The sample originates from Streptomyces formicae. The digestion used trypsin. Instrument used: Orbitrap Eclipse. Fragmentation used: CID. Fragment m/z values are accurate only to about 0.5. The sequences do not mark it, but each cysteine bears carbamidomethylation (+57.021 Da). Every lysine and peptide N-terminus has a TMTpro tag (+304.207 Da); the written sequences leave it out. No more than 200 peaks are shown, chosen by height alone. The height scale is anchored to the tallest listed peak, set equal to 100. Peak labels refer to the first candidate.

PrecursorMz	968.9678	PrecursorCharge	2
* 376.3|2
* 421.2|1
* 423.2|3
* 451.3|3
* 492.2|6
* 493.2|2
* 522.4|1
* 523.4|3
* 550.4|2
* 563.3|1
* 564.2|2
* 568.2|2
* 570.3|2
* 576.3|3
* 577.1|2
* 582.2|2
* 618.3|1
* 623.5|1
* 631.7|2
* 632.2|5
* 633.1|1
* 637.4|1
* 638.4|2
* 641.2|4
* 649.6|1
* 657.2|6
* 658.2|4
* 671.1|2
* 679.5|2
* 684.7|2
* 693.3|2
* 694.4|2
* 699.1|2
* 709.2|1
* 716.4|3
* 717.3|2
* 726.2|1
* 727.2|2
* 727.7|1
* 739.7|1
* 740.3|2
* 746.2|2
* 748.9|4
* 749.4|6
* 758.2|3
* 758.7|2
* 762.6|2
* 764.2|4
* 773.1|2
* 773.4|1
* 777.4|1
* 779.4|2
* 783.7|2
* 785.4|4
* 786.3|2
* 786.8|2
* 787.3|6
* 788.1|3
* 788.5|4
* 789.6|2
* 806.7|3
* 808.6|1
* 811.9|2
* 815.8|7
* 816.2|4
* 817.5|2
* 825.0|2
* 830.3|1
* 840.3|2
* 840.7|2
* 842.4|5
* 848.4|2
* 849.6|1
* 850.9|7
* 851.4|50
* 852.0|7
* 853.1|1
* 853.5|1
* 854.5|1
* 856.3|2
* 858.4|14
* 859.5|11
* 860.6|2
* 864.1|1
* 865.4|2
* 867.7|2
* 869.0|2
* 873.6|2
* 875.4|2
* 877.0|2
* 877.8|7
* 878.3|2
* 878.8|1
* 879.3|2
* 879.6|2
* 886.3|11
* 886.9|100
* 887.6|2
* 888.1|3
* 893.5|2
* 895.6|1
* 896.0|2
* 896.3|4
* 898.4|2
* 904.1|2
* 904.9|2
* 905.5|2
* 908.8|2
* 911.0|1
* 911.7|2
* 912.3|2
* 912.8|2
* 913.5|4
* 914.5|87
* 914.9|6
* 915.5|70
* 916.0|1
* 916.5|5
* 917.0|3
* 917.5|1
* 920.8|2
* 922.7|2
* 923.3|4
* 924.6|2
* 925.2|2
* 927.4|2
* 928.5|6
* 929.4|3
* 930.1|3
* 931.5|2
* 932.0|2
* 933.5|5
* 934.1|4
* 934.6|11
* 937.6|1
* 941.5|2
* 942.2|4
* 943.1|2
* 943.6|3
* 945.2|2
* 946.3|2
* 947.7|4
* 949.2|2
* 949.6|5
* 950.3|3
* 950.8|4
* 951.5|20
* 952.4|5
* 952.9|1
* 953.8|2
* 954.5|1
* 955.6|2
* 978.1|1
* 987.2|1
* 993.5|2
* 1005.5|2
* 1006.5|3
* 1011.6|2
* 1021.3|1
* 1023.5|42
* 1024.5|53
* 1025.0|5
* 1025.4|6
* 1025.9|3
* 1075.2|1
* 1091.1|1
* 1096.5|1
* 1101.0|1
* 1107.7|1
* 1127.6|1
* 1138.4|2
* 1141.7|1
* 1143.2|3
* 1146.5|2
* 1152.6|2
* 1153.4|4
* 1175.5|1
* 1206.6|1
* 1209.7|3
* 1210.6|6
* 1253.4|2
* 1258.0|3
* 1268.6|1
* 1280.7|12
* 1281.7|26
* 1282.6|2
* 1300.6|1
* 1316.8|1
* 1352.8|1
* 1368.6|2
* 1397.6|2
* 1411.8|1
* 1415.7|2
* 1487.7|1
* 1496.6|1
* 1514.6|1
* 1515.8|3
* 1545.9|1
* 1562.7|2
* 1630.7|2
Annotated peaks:
| m/z | ion |
|---|---|
| 423.2 | y4 |
| 570.3 | y5 |
| 657.2 | y6 |
| 1023.5 | y10 |
| 376.3 | b1 |
| 523.4 | b2 |
| 638.4 | b3 |
| 785.4 | b4 |
| 914.5 | b5 |
| 1011.6 | b6 |
| 1209.7 | b8 |
| 1280.7 | b9 |
| 1281.7 | y12-H2O |
| 886.3 | a5 |
| 786.3 | b4 13C |
| 1282.6 | y12-H2O 13C |
ID: AFDFEPPTASFDAAF [99%]
Formula: C86[13C]7H126N16[15N]2O27
Calculated monoisotopic mass: 1935.9215 Da
Error: -0.3 ppm
Cleavages seen: 10 of 14
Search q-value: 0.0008
Neutral mass: 1935.921 Da